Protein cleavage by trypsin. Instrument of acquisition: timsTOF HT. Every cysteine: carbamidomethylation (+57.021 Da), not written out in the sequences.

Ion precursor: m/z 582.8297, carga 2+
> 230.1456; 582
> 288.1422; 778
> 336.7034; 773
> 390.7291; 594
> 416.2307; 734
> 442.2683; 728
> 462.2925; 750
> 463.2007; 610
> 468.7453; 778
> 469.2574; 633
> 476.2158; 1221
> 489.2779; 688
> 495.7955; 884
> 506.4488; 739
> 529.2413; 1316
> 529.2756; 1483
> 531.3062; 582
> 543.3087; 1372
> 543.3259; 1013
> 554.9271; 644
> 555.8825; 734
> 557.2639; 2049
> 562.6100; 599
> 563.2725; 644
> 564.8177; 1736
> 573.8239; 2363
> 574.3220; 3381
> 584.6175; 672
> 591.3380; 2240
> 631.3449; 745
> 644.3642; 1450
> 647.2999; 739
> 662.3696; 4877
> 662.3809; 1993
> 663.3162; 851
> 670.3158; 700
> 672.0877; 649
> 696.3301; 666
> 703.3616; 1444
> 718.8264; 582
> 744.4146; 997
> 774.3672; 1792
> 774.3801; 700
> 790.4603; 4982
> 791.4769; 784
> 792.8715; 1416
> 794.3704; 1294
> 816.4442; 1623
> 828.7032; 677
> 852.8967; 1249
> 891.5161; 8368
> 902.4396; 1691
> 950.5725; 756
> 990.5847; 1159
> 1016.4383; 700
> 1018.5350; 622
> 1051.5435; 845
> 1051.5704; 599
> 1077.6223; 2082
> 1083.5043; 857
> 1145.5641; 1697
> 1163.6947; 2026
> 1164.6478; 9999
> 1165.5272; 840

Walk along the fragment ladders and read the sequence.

For precursor m/z 582.8297 and charge 2+: neutral mass 1163.645 Da.

Reading from the C-terminal end, the y series starts at water plus a proton (19.018):
y(n) 462.2925: +443.2747 = an unread stretch
y(n) 591.3380: +129.0455 = E
y(n) 662.3696: +71.0316 = A
y(n) 790.4603: +128.0907 = K
y(n) 891.5161: +101.0558 = T
y(n) 990.5847: +99.0686 = V
y(n) 1077.6223: +87.0376 = S
Whole peptide (MH+) minus the last y ion: 87.03 = S

The b ladder begins at 1.007 (a proton) and is read from the N-terminus:
b(n) 574.3220: +573.3147 = an unread stretch
b(n) 703.3616: +129.0396 = E
b(n) 816.4442: +113.0826 = L/I
b(n) 1018.5350: +202.0908 = a mass that would fit A + M, or T + T
Delta (MH+ - H2O - last b): 128.11 = K

What the steps support is SSVTKAEL<gap 202.0908>K; they leave the rest open. Any L could be I.

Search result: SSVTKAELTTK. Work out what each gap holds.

TT accounts for the 202.0908 gap (calc. 202.095).
Whole peptide: calculated 1163.640 Da, measured 1163.645.

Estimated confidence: high
Matched peaks: parent 1164.6478, y8 891.5161, y7 790.4603, y6 662.3696, b6 574.3220, parent-H2O 2+ 573.8239, y5 591.3380, y10 1077.6223, b8 816.4442, y6-H2O 644.3642, b7 703.3616, y9 990.5847, y9 2+ 495.7955, y4 462.2925, internal-KAEL 442.2683, b10 1018.5350, y2-H2O 230.1456